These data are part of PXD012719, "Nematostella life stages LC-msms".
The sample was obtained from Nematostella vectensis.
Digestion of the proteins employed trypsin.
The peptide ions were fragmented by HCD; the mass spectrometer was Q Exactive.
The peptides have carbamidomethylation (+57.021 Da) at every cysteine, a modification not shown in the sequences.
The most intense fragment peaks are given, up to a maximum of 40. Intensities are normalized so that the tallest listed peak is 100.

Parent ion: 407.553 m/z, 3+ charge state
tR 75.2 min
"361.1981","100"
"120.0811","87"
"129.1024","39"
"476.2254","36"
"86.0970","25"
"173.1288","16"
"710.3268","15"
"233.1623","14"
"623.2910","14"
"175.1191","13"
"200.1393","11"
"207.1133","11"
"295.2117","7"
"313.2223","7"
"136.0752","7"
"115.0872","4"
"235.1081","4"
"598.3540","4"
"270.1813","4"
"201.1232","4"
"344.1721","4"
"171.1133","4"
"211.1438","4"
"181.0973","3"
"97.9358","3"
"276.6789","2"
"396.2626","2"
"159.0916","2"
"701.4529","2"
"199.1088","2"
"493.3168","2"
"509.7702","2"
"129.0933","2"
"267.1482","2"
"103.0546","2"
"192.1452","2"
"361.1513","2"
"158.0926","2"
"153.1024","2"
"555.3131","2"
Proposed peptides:
1. AKLPTSFDWR (near certain, 99%)
Intensity explained: 76% | Protein: cathepsin X (NEMVEDRAFT_v1g117697, A7SGN5) | Residues: 9-18 | Organism: Nematostella vectensis | Neutral mass: 1219.637 Da | Residues the ladder does not order: A1-K2, P4-T5
Assignments:
mz,ion
86.0970,imm(L/I)
120.0811,imm(F)
158.0926,y1-NH3
159.0916,imm(W)
171.1133,int PT-CO
175.1191,y1
181.0973,int PT-H2O
199.1088,int PT
200.1393,b2
207.1133,int SF-CO
211.1438,int LP
235.1081,int SF
295.2117,b3-H2O
313.2223,b3
344.1721,y2-NH3
361.1981,y2
476.2254,y3
493.3168,b5-H2O
598.3540,b6
623.2910,y4
710.3268,y5